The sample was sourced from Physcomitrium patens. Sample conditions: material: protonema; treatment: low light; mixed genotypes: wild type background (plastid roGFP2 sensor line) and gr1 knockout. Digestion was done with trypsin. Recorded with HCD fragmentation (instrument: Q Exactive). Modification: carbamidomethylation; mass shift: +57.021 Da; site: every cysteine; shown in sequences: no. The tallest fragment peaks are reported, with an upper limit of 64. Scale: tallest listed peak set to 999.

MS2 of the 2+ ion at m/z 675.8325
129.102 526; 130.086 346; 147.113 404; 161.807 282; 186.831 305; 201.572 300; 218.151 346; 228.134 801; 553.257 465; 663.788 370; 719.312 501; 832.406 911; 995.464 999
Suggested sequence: AGVQYLDQEEAK
Chance of being right: 0.99
Modified residues: none | Chemical formula: C58H91N15O22 | Error: +3.1 ppm | Intensity explained: 81% | Bonds covered: 6 of 11 | Source protein: Rhodanese domain-containing protein (LOC112288082, A0A2K1JYR4)
Fragment annotation: 147.113: y1, 218.151: y2, 719.312: y6, 832.406: y7, 995.464: y8, 228.134: b3, 129.102: y1-H2O, 130.086: y1-NH3, 553.257: y9-H2O 2+